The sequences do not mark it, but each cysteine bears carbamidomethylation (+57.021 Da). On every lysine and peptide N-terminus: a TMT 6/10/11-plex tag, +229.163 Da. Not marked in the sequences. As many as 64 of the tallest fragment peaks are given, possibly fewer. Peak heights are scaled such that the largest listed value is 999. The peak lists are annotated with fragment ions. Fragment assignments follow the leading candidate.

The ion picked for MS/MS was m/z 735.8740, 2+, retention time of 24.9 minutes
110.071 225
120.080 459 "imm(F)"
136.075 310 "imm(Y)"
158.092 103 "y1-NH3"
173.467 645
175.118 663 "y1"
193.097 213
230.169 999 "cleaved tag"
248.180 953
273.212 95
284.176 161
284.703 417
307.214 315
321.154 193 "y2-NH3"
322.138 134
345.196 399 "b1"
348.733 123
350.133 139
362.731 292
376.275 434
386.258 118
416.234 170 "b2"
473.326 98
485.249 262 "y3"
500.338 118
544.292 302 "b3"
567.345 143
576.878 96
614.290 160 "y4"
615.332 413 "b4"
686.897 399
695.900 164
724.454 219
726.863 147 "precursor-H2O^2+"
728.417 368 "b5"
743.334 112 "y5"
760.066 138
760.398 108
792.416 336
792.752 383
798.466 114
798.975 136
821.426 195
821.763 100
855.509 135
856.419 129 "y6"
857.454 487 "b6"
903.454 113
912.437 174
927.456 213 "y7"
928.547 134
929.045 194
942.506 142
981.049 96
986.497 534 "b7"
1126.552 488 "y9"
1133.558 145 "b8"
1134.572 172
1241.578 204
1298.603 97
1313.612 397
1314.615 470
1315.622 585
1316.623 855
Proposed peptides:
  DAQALEEFYR (near certain, 99%)
Modifications: only the fixed ones | Molecular formula: C63[13C]4H100N15[15N]O21 | Calculated monoisotopic mass: 1469.7353 Da | Share of listed intensity explained: 40% | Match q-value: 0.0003 | Source protein: Vacuolar membrane-associated protein IML1 (CTHT_0033540, G0S5T4) | Organism: Chaetomium thermophilum | Measured neutral mass: 1469.733 Da | Order not shown by the fragments: none

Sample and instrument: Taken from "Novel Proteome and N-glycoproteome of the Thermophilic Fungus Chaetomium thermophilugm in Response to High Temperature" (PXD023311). Sample from Thermochaetoides thermophila. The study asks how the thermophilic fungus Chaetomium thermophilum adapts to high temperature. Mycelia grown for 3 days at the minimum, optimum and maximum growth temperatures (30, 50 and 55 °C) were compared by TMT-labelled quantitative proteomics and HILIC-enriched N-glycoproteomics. Recorded for this sample: strain: CGMCC 3.17990; material: mycelium; medium: CCM medium; time: 3 days growth; temperature: 30, 50 and 55 °C mixed in one TMT set; fraction: 8. Proteolysis was carried out with trypsin. The instrument in this experiment was Q Exactive Plus; ions were fragmented by HCD.